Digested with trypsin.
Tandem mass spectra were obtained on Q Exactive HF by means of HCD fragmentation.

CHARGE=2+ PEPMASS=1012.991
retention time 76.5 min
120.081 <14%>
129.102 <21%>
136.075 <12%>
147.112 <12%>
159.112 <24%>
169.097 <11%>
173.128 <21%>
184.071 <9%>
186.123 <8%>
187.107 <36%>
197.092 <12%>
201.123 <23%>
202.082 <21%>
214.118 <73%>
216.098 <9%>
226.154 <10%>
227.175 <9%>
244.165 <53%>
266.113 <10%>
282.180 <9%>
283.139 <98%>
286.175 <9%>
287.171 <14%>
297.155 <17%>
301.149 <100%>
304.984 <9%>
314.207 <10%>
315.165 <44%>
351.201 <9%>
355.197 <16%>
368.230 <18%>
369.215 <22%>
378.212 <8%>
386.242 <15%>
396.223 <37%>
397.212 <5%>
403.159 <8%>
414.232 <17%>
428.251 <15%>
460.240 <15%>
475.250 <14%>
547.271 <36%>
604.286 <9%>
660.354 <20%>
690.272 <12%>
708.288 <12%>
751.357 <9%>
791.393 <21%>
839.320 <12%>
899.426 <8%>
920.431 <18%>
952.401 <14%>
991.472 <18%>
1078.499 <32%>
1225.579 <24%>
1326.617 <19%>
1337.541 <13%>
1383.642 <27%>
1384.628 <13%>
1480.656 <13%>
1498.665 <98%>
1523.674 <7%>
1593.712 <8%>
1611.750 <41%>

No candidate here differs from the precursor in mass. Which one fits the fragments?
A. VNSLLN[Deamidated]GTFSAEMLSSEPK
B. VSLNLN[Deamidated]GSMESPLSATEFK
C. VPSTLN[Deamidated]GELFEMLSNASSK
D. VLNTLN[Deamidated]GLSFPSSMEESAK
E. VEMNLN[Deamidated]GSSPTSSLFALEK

A; VNSLLN[Deamidated]GTFSAEMLSSEPK.

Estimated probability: 98%
Ions assigned:
147.112,y1
244.165,y2
460.240,y4
547.271,y5
660.354,y6
791.393,y7
920.431,y8
991.472,y9
1078.499,y10
1225.579,y11
1326.617,y12
1383.642,y13
1498.665,y14
1611.750,y15
214.118,b2
301.149,b3
414.232,b4
129.102,y1-H2O
226.154,y2-H2O
355.197,y3-H2O
604.286,y11-H2O++
1480.656,y14-H2O
197.092,b2-NH3
283.139,b3-H2O
396.223,b4-H2O
186.123,a2
173.128,int(SL-CO)
184.071,int(NS-H2O)
201.123,int(SL)
202.082,int(NS)
227.175,int(LL)
297.155,int(NSL-H2O)
314.207,int(SLL)
315.165,int(NSL)
428.251,int(NSLL)
120.081,imm. F